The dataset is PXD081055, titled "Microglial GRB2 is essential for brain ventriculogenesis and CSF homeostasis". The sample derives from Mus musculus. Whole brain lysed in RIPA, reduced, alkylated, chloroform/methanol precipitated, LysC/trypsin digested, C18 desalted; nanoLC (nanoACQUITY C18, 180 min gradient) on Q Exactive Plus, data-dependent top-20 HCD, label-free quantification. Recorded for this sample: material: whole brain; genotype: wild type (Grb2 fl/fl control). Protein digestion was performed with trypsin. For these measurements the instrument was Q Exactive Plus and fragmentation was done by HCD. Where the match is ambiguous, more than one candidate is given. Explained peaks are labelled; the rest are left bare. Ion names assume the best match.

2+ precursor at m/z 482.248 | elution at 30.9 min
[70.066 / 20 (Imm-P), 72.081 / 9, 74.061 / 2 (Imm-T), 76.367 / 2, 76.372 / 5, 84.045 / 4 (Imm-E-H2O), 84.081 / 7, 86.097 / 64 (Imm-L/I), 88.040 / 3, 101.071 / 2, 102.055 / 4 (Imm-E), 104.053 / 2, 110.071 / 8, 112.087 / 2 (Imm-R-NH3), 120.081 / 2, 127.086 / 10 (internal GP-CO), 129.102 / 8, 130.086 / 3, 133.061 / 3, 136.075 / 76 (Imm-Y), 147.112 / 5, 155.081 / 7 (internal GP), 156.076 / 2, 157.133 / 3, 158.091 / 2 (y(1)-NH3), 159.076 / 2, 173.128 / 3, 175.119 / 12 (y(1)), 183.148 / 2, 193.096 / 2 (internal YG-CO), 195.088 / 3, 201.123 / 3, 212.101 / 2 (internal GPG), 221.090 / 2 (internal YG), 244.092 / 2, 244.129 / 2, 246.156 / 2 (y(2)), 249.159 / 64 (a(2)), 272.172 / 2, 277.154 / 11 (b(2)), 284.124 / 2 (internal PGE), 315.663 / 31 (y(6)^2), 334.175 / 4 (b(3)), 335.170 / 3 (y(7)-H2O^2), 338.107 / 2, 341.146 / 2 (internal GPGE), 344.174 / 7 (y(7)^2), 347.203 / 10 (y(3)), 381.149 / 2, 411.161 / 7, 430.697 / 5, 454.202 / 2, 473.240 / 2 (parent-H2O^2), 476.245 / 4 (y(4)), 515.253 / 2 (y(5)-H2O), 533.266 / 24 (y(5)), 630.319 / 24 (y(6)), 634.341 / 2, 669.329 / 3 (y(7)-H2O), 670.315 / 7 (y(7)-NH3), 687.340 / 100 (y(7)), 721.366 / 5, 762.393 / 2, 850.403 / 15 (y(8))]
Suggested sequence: LYGPGETAR (prob. 99%)
Modifications: none | Theoretical neutral mass: 962.4821 Da | Precursor neutral mass: 962.481 Da | Specificity: one end was not made by the enzyme